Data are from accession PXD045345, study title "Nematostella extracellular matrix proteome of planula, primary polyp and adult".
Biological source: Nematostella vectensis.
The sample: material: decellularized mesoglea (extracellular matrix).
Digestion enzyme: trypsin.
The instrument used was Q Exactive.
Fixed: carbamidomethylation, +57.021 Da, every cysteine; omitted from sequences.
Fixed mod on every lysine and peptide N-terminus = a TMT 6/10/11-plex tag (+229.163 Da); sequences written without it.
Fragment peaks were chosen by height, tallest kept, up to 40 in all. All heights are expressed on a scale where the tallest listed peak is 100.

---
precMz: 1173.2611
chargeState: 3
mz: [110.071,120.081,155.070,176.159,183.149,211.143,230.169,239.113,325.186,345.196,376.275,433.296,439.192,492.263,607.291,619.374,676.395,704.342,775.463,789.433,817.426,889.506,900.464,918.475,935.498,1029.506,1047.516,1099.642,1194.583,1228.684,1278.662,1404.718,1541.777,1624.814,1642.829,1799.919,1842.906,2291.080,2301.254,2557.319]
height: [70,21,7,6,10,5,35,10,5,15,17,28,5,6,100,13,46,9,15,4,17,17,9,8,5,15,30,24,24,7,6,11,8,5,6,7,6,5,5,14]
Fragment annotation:
- b3, 607.291
- imm(H), 110.071
- y4, 676.395
- cleaved tag, 230.169
- b7, 1047.516
- y2, 433.296
- b8, 1194.583
- y8, 1099.642
- imm(F), 120.081
- y1, 376.275
- y6, 889.506
- b5, 817.426
- b1, 345.196
- y5, 775.463
- b7-H2O, 1029.506
- y3, 619.374
- b10, 1404.718
- int. HT, 239.113
- int. PI-CO, 183.149
- b4, 704.342
- b6-H2O, 900.464
- b11, 1541.777
- b6, 918.475
- y9, 1228.684
- b2, 492.263
- b14, 1842.906
- b12, 1642.829
- b12-H2O, 1624.814
- int. HTAE, 439.192
- int. PI, 211.143
- int. PIN, 325.186
- a5, 789.433
Peptide matches: {"DFDPITEFPIHTAEFGQDEPINVGWGK": "very high, 99%"}
Elemental formula: C157[13C]8H239N35[15N]2O48
Precursor mass error: +0.2 ppm
Share of listed intensity explained: 92%
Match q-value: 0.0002
Source protein: Elongator complex protein 1 (NEMVEDRAFT_v1g189570, A7SGD5)
Species: Nematostella vectensis
Precursor neutral mass: 3516.761 Da